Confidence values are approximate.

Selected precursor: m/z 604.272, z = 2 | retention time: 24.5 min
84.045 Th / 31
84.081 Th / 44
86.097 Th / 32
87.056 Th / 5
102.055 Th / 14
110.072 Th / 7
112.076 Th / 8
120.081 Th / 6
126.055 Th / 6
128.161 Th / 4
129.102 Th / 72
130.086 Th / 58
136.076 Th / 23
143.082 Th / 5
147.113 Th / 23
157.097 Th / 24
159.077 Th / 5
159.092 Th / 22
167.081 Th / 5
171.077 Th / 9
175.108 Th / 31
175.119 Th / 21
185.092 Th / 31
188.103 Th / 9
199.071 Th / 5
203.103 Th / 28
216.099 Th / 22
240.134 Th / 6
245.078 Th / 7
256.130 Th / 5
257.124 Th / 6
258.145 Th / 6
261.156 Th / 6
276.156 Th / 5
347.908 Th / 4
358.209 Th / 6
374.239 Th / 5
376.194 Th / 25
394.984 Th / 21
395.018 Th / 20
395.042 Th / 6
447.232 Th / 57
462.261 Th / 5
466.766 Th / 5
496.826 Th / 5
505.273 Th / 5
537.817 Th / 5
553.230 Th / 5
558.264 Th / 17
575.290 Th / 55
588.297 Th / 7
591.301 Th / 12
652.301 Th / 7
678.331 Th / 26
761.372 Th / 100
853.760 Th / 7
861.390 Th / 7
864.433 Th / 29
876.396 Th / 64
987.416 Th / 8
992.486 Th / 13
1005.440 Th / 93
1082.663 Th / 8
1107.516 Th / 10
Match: TTEDWQASNR 99%
Mods: none; Elemental formula: C49H74N16O20; Calculated monoisotopic mass: 1206.5265 Da; Matched intensity: 49%; Residues whose order the peaks leave open: S8-N9
Assignments: {"84.045": "imm E-H2O", "87.056": "imm N", "102.055": "imm E", "159.077": "int. AS", "159.092": "imm W", "175.108": "a2+", "175.119": "y1+", "185.092": "b2-H2O+", "203.103": "b2+", "245.078": "int. ED", "376.194": "y3+", "447.232": "y4+", "558.264": "y5-NH3+", "575.290": "y5+", "761.372": "y6+", "876.396": "y7+", "1005.440": "y8+"}

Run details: The sample derives from Schistosoma mansoni. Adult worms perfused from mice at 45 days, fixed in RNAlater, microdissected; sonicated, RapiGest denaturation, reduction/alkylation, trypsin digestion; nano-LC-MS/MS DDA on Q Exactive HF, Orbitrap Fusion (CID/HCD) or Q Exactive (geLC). Sample conditions: material: esophageal fragment; time: adult, 45 days after mouse infection. Proteins were cut into peptides with trypsin.